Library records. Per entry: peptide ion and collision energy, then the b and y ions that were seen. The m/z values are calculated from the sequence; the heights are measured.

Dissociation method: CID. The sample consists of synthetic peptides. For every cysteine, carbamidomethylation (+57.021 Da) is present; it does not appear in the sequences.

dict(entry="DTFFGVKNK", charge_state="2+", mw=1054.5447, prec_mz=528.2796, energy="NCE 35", mass_to_charge=np.array([217.082, 244.663, 261.156, 273.174, 346.708, 364.150, 389.251, 420.242, 455.227, 470.766, 488.319, 511.219, 545.341, 568.240, 667.309, 692.409, 795.404, 839.477, 909.446]), abundance=np.array([12, 7, 19, 1, 22, 19, 23, 100, 2, 92, 14, 15, 88, 8, 12, 95, 3, 32, 11]), annotation=["b2", "y4^2", "y2", "y5^2", "y6^2", "b3", "y3", "y7^2", "b8^2", "y8^2", "y4", "b4", "y5", "b5", "b6", "y6", "b7", "y7", "b8"])

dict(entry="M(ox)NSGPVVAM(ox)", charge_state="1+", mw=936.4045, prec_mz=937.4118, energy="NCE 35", mass_to_charge=np.array([336.159, 349.118, 406.139, 503.192, 532.280, 589.301, 602.260, 676.333, 701.329, 772.366, 790.376]), abundance=np.array([6, 1, 2, 4, 29, 54, 34, 46, 100, 76, 2]), annotation=["y3", "b3", "b4", "b5", "y5", "y6", "b6", "y7", "b7", "b8", "y8"])

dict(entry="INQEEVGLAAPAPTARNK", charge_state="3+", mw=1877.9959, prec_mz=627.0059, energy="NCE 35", mass_to_charge=np.array([228.134, 343.701, 356.193, 379.219, 417.257, 427.746, 463.264, 485.235, 488.294, 498.783, 555.325, 583.836, 589.342, 614.278, 633.370, 686.394, 697.891, 713.346, 757.432, 762.412, 770.368, 809.931, 826.442, 854.484, 866.952, 883.452, 925.521, 954.489, 996.559, 1025.526]), abundance=np.array([9, 5, 5, 1, 2, 12, 10, 4, 2, 10, 5, 67, 25, 4, 6, 6, 38, 3, 2, 47, 4, 3, 100, 14, 12, 43, 1, 4, 1, 2]), annotation=["b2", "y6^2", "b3", "y7^2", "y3", "y8^2", "y9^2", "b4", "y4", "y10^2", "y11^2", "y12^2", "y5", "b5", "y13^2", "y6", "y14^2", "b6", "y7", "y15^2", "b7", "b16^2", "y16^2", "y8", "b17^2", "b8", "y9", "b9", "y10", "b10"])

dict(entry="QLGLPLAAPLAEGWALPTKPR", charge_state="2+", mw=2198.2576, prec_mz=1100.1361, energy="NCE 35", mass_to_charge=np.array([400.267, 412.255, 577.819, 598.367, 622.392, 693.429, 711.451, 718.406, 753.925, 764.466, 782.488, 789.444, 894.512, 951.054, 964.554, 968.568, 974.603, 979.565, 1025.589, 1036.107, 1045.641, 1154.632, 1174.683, 1225.669, 1231.704, 1338.753, 1417.784, 1435.806, 1488.821, 1506.843, 1577.880, 1601.905, 1690.964, 1788.017, 1928.100]), abundance=np.array([1, 3, 3, 45, 2, 3, 10, 11, 6, 8, 9, 7, 92, 8, 10, 4, 2, 22, 22, 5, 3, 9, 3, 9, 1, 3, 2, 100, 3, 34, 19, 9, 2, 37, 2]), annotation=["y3", "b4", "y10^2", "y5", "b6", "b7", "y6", "y13^2", "y14^2", "b8", "y7", "y15^2", "y17^2", "y18^2", "b19^2", "y8", "b10", "y19^2", "y9", "y20^2", "b11", "y10", "b12", "y11", "b13", "y12", "b14", "y13", "b15", "y14", "y15", "b16", "y16", "y17", "b19"])

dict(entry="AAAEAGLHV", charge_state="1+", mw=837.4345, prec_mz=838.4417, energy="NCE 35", mass_to_charge=np.array([255.145, 368.229, 414.198, 425.251, 471.220, 496.288, 584.304, 625.330, 696.367, 721.363, 767.405]), abundance=np.array([14, 3, 1, 9, 6, 18, 18, 8, 10, 100, 1]), annotation=["y2", "y3", "b5", "y4", "b6", "y5", "b7", "y6", "y7", "b8", "y8"])

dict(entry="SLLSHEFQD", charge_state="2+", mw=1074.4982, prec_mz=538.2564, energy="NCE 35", mass_to_charge=np.array([201.123, 262.103, 314.207, 338.140, 401.239, 407.708, 409.172, 438.198, 471.738, 494.740, 667.341, 675.273, 762.305, 814.409, 875.389, 942.468]), abundance=np.array([14, 9, 4, 2, 2, 4, 3, 10, 100, 2, 6, 2, 11, 30, 23, 12]), annotation=["b2", "y2", "b3", "y5^2", "b4", "b7^2", "y3", "y7^2", "b8^2", "y8^2", "b6", "y5", "y6", "b7", "y7", "b8"])

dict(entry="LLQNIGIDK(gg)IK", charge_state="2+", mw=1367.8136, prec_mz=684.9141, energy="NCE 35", mass_to_charge=np.array([227.175, 260.197, 355.234, 450.779, 469.277, 502.335, 555.319, 571.830, 582.361, 611.861, 617.362, 628.372, 639.382, 730.446, 752.466, 787.467, 867.493, 900.551, 1014.594, 1109.631, 1142.653, 1222.715]), abundance=np.array([2, 2, 4, 1, 10, 11, 3, 26, 31, 1, 22, 9, 3, 10, 5, 100, 4, 13, 21, 4, 6, 8]), annotation=["b2", "y2", "b3", "y7^2", "b4", "y3", "b9^2", "y9^2", "b5", "b10^2", "y4", "y10^2", "b6", "y5", "b7", "y6", "b8", "y7", "y8", "b9", "y9", "b10"])

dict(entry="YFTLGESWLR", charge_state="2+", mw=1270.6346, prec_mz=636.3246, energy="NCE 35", mass_to_charge=np.array([288.203, 311.139, 345.682, 412.187, 474.282, 481.259, 525.271, 554.793, 561.314, 582.292, 690.357, 711.335, 747.378, 798.367, 860.462, 961.510, 984.446, 1097.530, 1108.579]), abundance=np.array([6, 26, 1, 25, 10, 6, 7, 4, 24, 4, 19, 6, 100, 4, 32, 87, 3, 5, 2]), annotation=["y2", "b2", "y5^2", "b3", "y3", "y8^2", "b4", "y9^2", "y4", "b5", "y5", "b6", "y6", "b7", "y7", "y8", "b8", "b9", "y9"])

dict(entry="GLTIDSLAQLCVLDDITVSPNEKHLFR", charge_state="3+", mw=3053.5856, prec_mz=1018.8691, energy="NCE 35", mass_to_charge=np.array([385.245, 500.271, 564.301, 572.330, 587.304, 613.836, 664.359, 700.425, 720.902, 771.425, 778.415, 835.928, 892.471, 899.483, 942.005, 943.511, 1022.020, 1040.564, 1078.562, 1127.596, 1142.591, 1172.598, 1226.664, 1234.652, 1242.139, 1271.666, 1278.168, 1327.712, 1335.681, 1392.224, 1440.796, 1442.747, 1555.823]), abundance=np.array([3, 6, 12, 6, 3, 6, 15, 12, 6, 12, 15, 12, 18, 12, 12, 15, 6, 12, 91, 21, 100, 6, 12, 45, 9, 6, 67, 18, 97, 24, 9, 9, 3]), annotation=["b4", "b5", "y9^2", "y4", "b6", "y10^2", "y11^2", "y5", "y12^2", "b8", "y13^2", "y14^2", "y15^2", "b9", "y16^2", "y7", "y17^2", "y8", "y18^2", "y9", "y19^2", "b11", "y10", "y21^2", "b23^2", "b12", "y22^2", "y11", "y23^2", "y24^2", "y12", "y25^2", "y13"])

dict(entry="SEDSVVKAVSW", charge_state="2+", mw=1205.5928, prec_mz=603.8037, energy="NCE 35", mass_to_charge=np.array([205.097, 217.082, 292.129, 332.109, 391.198, 408.709, 419.141, 462.235, 501.759, 518.209, 590.330, 617.278, 689.398, 745.373, 788.466, 816.410, 875.499, 915.478, 990.525, 1002.510]), abundance=np.array([16, 5, 65, 7, 3, 2, 4, 5, 2, 14, 24, 7, 65, 4, 9, 9, 7, 100, 16, 32]), annotation=["y1", "b2", "y2", "b3", "y3", "b8^2", "b4", "y4", "b10^2", "b5", "y5", "b6", "y6", "b7", "y7", "b8", "y8", "b9", "y9", "b10"])

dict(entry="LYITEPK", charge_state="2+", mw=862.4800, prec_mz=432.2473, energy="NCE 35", mass_to_charge=np.array([244.166, 277.155, 373.208, 375.705, 390.239, 474.256, 491.286, 587.340, 620.329, 750.403]), abundance=np.array([6, 47, 3, 2, 8, 20, 2, 100, 3, 7]), annotation=["y2", "b2", "y3", "y6^2", "b3", "y4", "b4", "y5", "b5", "y6"])

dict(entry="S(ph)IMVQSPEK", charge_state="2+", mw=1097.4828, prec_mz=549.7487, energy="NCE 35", mass_to_charge=np.array([230.624, 276.155, 281.090, 294.653, 344.187, 373.208, 409.707, 412.130, 460.240, 466.250, 511.199, 588.299, 639.257, 687.367, 726.289, 818.408, 823.342, 952.385]), abundance=np.array([1, 3, 20, 3, 3, 22, 21, 60, 100, 5, 92, 96, 28, 88, 7, 73, 2, 9]), annotation=["y4^2", "y2", "b2", "y5^2", "y6^2", "y3", "y7^2", "b3", "y4", "y8^2", "b4", "y5", "b5", "y6", "b6", "y7", "b7", "b8"])

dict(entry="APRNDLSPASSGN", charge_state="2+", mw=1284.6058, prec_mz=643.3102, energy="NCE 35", mass_to_charge=np.array([277.114, 325.198, 364.146, 426.222, 435.183, 439.241, 461.741, 505.257, 532.236, 548.773, 554.268, 559.265, 577.283, 607.792, 619.268, 667.352, 732.352, 754.384, 851.437, 922.474, 961.422, 1009.506, 1096.538, 1117.523, 1153.560]), abundance=np.array([4, 3, 12, 1, 2, 2, 2, 10, 93, 13, 13, 6, 34, 9, 36, 32, 6, 100, 5, 27, 2, 14, 5, 2, 5]), annotation=["y3", "b3", "y4", "b8^2", "y5", "b4", "b9^2", "b10^2", "y6", "b11^2", "b5", "y11^2", "b12^2", "y12^2", "y7", "b6", "y8", "b7", "b8", "b9", "y10", "b10", "b11", "y11", "b12"])